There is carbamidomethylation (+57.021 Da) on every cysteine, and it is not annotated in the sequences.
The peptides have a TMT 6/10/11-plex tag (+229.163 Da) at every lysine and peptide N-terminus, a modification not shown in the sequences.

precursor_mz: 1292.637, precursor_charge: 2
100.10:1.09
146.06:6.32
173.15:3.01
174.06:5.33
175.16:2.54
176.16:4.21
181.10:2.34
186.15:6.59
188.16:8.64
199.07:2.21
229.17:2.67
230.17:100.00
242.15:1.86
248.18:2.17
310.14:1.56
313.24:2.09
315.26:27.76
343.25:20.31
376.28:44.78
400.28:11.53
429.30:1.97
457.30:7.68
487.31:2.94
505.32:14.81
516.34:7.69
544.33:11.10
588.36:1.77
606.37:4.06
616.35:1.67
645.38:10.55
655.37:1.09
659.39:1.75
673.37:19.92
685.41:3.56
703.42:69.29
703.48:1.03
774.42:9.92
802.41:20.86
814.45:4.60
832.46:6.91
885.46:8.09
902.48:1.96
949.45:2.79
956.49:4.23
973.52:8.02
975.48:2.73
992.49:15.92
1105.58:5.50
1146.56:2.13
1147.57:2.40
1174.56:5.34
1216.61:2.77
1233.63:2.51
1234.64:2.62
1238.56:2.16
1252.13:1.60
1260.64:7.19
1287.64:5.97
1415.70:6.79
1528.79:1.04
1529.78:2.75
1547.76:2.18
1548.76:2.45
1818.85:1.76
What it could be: {"IGGSEEM(+15.99)AW(+31.99)LQICEPTEK": "probable"}
Calculated mass: 2583.2602 Da | Cleavages seen: 16 of 17 | Taxon: Mus musculus
Explained peaks: whole tag at 230.17, y4 at 703.42, y1 at 376.28, a1 at 315.26, b6 at 802.41, b1 at 343.25, b5 at 673.37, y6 at 992.49, y2 at 505.32, b2 at 400.28, b4 at 544.33, a5 at 645.38, a6 at 774.42, b7-64 at 885.46, a4 at 516.34, b3 at 457.30, prec-64^2 at 1260.64, y5 at 832.46, b11-64 at 1415.70, b10-64 at 1287.64, y7 at 1105.58, b9-64 at 1174.56, y5-18 at 814.45, b8-64 at 956.49, y3 at 606.37, y4-18 at 685.41, y2-18 at 487.31, b7 at 949.45, y8-17 at 1216.61, y8 M+1 at 1234.64, y8 at 1233.63, y10-17 M+1 at 1548.76, y10-17 at 1547.76, b9 at 1238.56, a3 at 429.30, internal LQ at 242.15, y3-18 at 588.36, b5-18 at 655.37, b12-64 at 1528.79

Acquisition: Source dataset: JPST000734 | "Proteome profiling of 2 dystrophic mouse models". The sample under study is from Mus musculus. Sample details: strain: C57BL/6 background; material: tibialis anterior muscle; health: mixed: healthy and Duchenne muscular dystrophy models; multiplexed genotypes: wild type, mdx, mdx52 (3 mice each); fraction: IEF fraction 27. Digestion was done with trypsin. Setup: Q Exactive, HCD.